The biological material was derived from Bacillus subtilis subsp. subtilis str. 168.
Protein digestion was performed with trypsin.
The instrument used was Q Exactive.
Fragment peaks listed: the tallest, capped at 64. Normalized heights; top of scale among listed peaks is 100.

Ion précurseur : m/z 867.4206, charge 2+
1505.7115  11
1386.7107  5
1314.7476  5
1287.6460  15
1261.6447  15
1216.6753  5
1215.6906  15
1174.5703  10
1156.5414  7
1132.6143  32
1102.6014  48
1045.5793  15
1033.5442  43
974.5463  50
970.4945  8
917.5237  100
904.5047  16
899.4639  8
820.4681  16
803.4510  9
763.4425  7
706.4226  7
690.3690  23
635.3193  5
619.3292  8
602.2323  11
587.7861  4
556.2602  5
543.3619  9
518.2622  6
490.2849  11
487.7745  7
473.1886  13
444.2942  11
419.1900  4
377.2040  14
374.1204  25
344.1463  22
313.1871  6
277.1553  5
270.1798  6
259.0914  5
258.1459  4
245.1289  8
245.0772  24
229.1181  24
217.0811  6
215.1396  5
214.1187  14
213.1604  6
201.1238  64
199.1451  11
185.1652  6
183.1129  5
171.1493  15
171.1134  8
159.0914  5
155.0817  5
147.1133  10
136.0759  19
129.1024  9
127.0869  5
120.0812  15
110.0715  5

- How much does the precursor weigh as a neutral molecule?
  The value is 1732.827 Da, the product of (m/z − 1.00728) and 2.

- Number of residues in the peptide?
  The peptide has 15 residues.

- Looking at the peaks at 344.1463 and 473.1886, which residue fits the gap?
  Here the gap is 129.0423, a match for glutamate (E) with its residue mass of 129.0426.

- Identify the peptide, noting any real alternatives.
  - DIDEEVETLAELTEK [0.99]

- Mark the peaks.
  147.1133 [y1]; 377.2040 [y3]; 490.2849 [y4]; 619.3292 [y5]; 690.3690 [y6]; 803.4510 [y7]; 904.5047 [y8]; 1033.5442 [y9]; 1132.6143 [y10]; 1261.6447 [y11]; 1505.7115 [y13]; 229.1181 [b2]; 344.1463 [b3]; 473.1886 [b4]; 602.2323 [b5]; 129.1024 [y1-H2O]; 258.1459 [y2-H2O]; 201.1238 [a2]; 374.1204 [int. DEE]